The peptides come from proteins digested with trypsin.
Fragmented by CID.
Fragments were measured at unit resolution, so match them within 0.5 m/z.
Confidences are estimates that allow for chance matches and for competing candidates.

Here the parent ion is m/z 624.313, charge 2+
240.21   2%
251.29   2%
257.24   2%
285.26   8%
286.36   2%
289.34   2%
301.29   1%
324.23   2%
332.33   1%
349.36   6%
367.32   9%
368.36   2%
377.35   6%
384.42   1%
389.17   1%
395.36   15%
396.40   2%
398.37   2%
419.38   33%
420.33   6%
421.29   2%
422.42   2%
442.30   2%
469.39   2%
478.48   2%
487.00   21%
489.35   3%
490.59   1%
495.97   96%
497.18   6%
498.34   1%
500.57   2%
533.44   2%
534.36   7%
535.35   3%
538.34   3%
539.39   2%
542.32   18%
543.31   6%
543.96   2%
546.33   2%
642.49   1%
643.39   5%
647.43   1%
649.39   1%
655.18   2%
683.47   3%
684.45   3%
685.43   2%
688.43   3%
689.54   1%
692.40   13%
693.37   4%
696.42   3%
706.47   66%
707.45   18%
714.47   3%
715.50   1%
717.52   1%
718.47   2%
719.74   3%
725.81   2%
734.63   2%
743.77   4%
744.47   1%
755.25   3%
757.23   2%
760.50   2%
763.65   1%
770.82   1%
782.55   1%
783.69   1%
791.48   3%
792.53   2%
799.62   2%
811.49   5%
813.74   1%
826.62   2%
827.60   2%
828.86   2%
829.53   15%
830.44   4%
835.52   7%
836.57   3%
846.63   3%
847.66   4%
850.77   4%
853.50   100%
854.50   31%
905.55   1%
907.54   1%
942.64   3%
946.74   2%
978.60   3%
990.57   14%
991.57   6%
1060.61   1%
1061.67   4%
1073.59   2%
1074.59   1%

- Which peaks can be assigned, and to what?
  419.38 -> y3, 534.36 -> y4, 706.47 -> y6, 853.50 -> y7, 990.57 -> y8, 495.97 -> y8 2+, 395.36 -> b4, 542.32 -> b5, 643.39 -> b6, 714.47 -> b7, 829.53 -> b8, 942.64 -> b9, 688.43 -> y6-H2O, 835.52 -> y7-H2O, 487.00 -> y8-H2O 2+, 377.35 -> b4-H2O, 696.42 -> b7-H2O, 811.49 -> b8-H2O, 367.32 -> a4, 396.40 -> b4 13C, 420.33 -> y3 13C, 535.35 -> y4 13C, 543.31 -> b5 13C, 689.54 -> y6-H2O 13C, 707.45 -> y6 13C, 715.50 -> b7 13C, 830.44 -> b8 13C, 854.50 -> y7 13C, 991.57 -> y8 13C

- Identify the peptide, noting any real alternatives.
  GSIHFTADLMR - almost certain

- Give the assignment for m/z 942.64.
  m/z 942.64 corresponds to b9, i.e. the first 9 residues (GSIHFTADL), charge 1+.